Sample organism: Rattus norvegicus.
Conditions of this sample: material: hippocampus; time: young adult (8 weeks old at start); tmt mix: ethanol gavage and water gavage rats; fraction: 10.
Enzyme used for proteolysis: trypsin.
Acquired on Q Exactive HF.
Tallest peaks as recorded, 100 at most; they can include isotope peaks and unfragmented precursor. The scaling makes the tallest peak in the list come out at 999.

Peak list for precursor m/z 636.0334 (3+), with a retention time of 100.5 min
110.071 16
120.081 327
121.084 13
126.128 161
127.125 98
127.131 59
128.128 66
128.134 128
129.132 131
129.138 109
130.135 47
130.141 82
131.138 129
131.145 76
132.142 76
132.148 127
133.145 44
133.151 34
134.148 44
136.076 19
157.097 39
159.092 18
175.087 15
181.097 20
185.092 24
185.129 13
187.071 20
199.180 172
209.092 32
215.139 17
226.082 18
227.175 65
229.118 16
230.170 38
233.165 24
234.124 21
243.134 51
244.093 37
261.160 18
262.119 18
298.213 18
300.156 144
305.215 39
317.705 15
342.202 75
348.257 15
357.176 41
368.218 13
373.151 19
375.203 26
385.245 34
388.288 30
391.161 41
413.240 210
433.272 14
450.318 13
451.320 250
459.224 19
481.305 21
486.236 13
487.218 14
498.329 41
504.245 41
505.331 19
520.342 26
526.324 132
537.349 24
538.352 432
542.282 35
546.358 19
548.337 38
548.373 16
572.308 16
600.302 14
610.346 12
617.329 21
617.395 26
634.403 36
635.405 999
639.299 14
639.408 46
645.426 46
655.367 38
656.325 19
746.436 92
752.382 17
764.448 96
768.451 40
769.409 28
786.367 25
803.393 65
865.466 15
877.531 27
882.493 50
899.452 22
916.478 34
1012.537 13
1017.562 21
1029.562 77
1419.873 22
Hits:
* LIDALIENFLEPSK[TMTpro] - secure
Modified residues: a TMTpro tag on K14; Formula: C82[13C]7H145N17[15N]2O26; Matched intensity: 69%; Bonds covered: 11 of 13; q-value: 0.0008; Measured neutral mass: 1905.078 Da
Annotation: 538.35 = y2, 120.08 = immonium F, 451.32 = y1, 413.24 = b4, 199.18 = a2, 126.13 = reporter, 300.16 = IDA internal, 526.32 = b5, 129.13 = reporter, 131.14 = reporter, 128.13 = reporter, 132.15 = reporter, 129.14 = reporter, 127.13 = reporter, 764.45 = y4, 746.44 = y4-H2O, 130.14 = reporter, 1029.56 = b9, 131.15 = reporter, 132.14 = reporter, 342.20 = b3, 128.13 = reporter, 227.18 = b2, 127.13 = reporter, 243.13 = IE internal, 882.49 = b8, 130.14 = reporter, 639.41 = b6, 133.15 = reporter, 134.15 = reporter, 357.18 = IEN internal, 504.25 = IENF internal, 391.16 = ENF internal, 498.33 = a5, 768.45 = b7, 305.22 = intact tag, 157.10 = PS-CO internal, 244.09 = EN internal, 133.15 = reporter, 385.25 = a4, 877.53 = y5, 375.20 = NFL internal, 617.40 = y3-H2O, 520.34 = y2-H2O, 185.09 = PS internal, 233.17 = FL-CO internal, 234.12 = NF-CO internal, 187.07 = DA internal, 373.15 = ENF-H2O internal, 261.16 = FL internal, 298.21 = ALI internal, 226.08 = EN-H2O internal, 262.12 = NF internal, 215.14 = IE-CO internal, 229.12 = ID internal, 865.47 = b8-NH3, 121.08 = immonium F isotope, 185.13 = AL internal, 1012.54 = b9-NH3